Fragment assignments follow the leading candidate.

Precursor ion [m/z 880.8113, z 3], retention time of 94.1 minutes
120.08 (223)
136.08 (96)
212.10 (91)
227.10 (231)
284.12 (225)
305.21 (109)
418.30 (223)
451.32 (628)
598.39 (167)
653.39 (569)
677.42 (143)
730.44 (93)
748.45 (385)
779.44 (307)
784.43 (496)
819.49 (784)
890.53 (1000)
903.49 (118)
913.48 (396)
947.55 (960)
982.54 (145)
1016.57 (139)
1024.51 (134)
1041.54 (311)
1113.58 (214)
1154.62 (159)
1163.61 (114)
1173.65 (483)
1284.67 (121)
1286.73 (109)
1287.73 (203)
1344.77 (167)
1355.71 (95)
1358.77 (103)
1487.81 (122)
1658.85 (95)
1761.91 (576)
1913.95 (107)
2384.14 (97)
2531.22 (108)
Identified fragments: y1 (451.32); y2 (653.39); y3 (784.43); y4 (913.48); y5 (1041.54); y6 (1154.62); b4 (677.42); b5 (748.45); b6 (819.49); b7 (890.53); b8 (947.55); b10 (1173.65); b11 (1286.73); y5-NH3 (1024.51); b5-H2O (730.44); internal PE (227.10); internal GPE (284.12); whole tag (305.21)
Top hit: (+304.21)-TLGTAAAGPELAELQEMW(+15.99)K(+304.21) (prob. 50%) or (+304.21)-TLGTAAAGPELAELQEM(+15.99)WK(+304.21) (prob. 50%)
Protein's organism: Rattus norvegicus
Measured neutral mass: 2639.412 Da

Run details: Sampled organism(s): Rattus norvegicus. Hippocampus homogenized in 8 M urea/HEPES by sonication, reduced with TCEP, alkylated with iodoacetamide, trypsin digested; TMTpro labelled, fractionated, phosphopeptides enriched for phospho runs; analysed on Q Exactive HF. Sample conditions: material: hippocampus; time: aged (70 weeks old at start); tmt mix: ethanol gavage and water gavage rats; fraction: 1. Digestion protease: trypsin. Instrument of acquisition: Q Exactive HF.